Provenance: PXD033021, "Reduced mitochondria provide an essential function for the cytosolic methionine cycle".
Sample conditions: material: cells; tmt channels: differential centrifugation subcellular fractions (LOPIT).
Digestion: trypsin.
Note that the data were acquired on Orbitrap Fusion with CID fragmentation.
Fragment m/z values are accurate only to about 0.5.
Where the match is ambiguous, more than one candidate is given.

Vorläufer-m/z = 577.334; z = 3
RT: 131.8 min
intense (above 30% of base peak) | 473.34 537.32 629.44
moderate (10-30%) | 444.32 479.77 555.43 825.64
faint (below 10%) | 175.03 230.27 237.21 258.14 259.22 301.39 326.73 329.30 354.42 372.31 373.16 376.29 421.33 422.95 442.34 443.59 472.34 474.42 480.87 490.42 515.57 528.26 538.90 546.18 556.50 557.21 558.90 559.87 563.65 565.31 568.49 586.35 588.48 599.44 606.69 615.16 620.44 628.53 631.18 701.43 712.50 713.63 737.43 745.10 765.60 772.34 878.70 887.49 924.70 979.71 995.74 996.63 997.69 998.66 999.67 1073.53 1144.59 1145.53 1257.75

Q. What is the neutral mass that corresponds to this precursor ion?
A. 1728.980 Da. Working: subtract the proton mass 1.00728 from the m/z, then multiply by 3.

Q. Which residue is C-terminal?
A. Residue: lysine (K).

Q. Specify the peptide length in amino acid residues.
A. A total of 12 residues.

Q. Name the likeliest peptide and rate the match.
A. (+229.16)-SVGDLWADALPK(+229.16) [0.99]

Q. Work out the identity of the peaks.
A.
- 329.30: y4 2+
- 376.29: y1
- 444.32: b6 2+
- 473.34: y2 or b3
- 479.77: b7 2+
- 528.26: b8-H2O 2+
- 537.32: b8 2+
- 568.49: y3-H2O
- 586.35: y3
- 629.44: y9 2+ or b10 2+
- 701.43: b5
- 825.64: y6-H2O
- 887.49: b6
- 1144.59: b9
- 1145.53: b9 isotope

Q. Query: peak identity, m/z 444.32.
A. The signal at m/z 444.32 is annotated b6 2+: the first 6 residues (SVGDLW), charge 2+.